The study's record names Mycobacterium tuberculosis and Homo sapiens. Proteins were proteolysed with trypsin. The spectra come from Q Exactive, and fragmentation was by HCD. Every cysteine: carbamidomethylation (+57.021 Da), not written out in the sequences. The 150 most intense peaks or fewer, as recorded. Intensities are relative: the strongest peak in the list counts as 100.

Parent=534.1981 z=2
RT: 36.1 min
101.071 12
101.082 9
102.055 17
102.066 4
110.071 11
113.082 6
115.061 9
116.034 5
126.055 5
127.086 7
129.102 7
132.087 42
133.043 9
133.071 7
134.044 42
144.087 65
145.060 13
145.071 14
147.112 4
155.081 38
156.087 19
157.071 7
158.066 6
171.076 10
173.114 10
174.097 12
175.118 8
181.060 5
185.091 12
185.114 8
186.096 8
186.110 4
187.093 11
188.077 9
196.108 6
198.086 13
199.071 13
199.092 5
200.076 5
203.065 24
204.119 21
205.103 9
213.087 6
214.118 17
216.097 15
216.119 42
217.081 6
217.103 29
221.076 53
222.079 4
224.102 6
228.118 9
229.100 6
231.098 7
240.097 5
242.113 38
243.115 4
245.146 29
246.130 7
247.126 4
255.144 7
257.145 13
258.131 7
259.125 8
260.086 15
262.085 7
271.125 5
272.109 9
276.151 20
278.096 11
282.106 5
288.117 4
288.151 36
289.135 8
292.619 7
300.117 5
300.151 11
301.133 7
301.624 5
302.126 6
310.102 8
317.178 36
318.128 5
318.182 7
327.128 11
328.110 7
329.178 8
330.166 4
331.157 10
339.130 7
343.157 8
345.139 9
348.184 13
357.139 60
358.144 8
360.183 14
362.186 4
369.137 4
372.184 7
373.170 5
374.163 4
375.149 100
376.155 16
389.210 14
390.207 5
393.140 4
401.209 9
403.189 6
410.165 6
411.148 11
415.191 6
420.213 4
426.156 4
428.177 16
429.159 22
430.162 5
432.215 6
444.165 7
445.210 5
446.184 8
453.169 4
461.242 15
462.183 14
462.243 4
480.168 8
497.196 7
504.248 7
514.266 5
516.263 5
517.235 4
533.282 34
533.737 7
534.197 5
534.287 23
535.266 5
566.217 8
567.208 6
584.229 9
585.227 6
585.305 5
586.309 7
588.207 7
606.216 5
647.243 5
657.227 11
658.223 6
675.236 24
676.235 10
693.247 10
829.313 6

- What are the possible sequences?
  QSETCSPGSD
Assignment confidence: 99%

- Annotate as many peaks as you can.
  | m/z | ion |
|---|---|
| 134.044 | y1 |
| 221.076 | y2 |
| 278.096 | y3 |
| 375.149 | y4 |
| 462.183 | y5 |
| 216.097 | b2 |
| 345.139 | b3 |
| 446.184 | b4 |
| 606.216 | b5 |
| 693.247 | b6 |
| 116.034 | y1-H2O |
| 203.065 | y2-H2O |
| 260.086 | y3-H2O |
| 357.139 | y4-H2O |
| 444.165 | y5-H2O |
| 198.086 | b2-H2O |
| 199.071 | b2-NH3 |
| 327.128 | b3-H2O |
| 328.110 | b3-NH3 |
| 428.177 | b4-H2O |
| 429.159 | b4-NH3 |
| 588.207 | b5-H2O |
| 675.236 | b6-H2O |
| 829.313 | b8-H2O |
| 101.071 | a1 |
| 534.197 | precursor++ |
| 224.102 | SPG-H2O internal |
| 242.113 | SPG internal |
| 300.117 | SET-H2O internal |
| 318.128 | SET internal |
| 102.055 | immonium E |
| 133.043 | immonium C(cam) |
| 200.076 | b2-NH3 M+1 |
| 222.079 | y2 M+1 |
| 243.115 | SPG internal M+1 |
| 358.144 | y4-H2O M+1 |
| 376.155 | y4 M+1 |
| 430.162 | b4-NH3 M+1 |
| 676.235 | b6-H2O M+1 |

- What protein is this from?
  Lipocalin-1 (LCN1, P31025, Homo sapiens), residues 167 to 176 (shared; other genes: 1).

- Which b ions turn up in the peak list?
  b2, b3, b4, b5 and b6.

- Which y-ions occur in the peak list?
  y1, y2, y3, y4 and y5.